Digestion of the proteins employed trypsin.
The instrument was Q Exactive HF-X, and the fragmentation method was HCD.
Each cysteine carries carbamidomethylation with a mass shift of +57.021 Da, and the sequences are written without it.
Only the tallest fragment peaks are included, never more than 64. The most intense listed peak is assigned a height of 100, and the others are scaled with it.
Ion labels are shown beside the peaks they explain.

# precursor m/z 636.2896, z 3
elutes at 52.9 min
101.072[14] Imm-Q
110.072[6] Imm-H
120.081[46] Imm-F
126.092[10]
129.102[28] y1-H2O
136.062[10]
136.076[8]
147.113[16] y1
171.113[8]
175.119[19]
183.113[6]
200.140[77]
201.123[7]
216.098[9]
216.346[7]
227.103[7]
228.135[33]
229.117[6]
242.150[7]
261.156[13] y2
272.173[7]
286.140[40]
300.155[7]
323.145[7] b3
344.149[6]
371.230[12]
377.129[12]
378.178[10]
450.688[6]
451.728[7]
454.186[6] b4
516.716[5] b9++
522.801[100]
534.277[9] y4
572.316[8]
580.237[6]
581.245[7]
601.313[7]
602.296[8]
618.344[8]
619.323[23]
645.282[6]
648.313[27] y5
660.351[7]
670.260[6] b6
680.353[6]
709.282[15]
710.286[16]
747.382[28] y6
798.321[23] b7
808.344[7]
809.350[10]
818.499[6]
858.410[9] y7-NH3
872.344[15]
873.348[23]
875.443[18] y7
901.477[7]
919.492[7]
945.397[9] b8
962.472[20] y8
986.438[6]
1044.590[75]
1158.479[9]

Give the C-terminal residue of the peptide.
Lysine, symbol K.

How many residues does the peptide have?
Number of residues: 16.

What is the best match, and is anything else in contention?
1. GQHMSEQFSQVNCLNK: 99%
Likely also present: LGDLYEEEM[Oxidation]R [z=2] - 171.113 (b2), 175.119 (y1), 286.140 (b3), 580.237 (y4), 709.282 (y5), 872.344 (y6)